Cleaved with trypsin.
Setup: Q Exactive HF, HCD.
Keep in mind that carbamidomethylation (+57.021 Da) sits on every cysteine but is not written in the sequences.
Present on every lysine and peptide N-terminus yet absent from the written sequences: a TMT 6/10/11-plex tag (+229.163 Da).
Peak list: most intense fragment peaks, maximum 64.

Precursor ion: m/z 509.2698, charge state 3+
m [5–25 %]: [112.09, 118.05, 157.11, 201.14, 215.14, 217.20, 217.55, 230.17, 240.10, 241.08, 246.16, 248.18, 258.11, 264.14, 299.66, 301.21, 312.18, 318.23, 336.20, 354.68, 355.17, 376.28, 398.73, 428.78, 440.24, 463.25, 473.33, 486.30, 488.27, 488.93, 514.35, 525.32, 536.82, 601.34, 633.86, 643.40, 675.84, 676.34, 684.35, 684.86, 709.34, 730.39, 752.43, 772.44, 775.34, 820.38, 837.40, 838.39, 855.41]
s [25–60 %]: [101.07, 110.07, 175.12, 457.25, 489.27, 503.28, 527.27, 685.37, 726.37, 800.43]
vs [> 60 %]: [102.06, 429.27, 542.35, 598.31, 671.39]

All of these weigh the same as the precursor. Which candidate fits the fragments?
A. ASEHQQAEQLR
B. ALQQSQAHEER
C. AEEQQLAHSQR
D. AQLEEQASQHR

D - AQLEEQASQHR. A count of matched b and y ions gives 3 for A, 4 for B, 7 for C and 15 for D.

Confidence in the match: almost certain
Peak assignments: 101.07 [immonium Q] | 102.06 [immonium E] | 110.07 [immonium H] | 112.09 [immonium R-NH3] | 157.11 [y1-H2O] | 175.12 [y1] | 230.17 [intact tag] | 240.10 [EQ-H2O internal] | 258.11 [EQ internal] | 264.14 [y4++] | 299.66 [y5++] | 301.21 [b1] | 312.18 [y2] | 354.68 [y6-H2O++] | 355.17 [y6-NH3++] | 429.27 [b2] | 440.24 [y3] | 514.35 [a3] | 525.32 [b3-NH3] | 527.27 [y4] | 542.35 [b3] | 598.31 [y5] | 643.40 [a4] | 671.39 [b4] | 676.34 [b10++] | 709.34 [y6-NH3] | 726.37 [y6] | 772.44 [a5] | 800.43 [b5] | 837.40 [y7-H2O] | 838.39 [y7-NH3] | 855.41 [y7]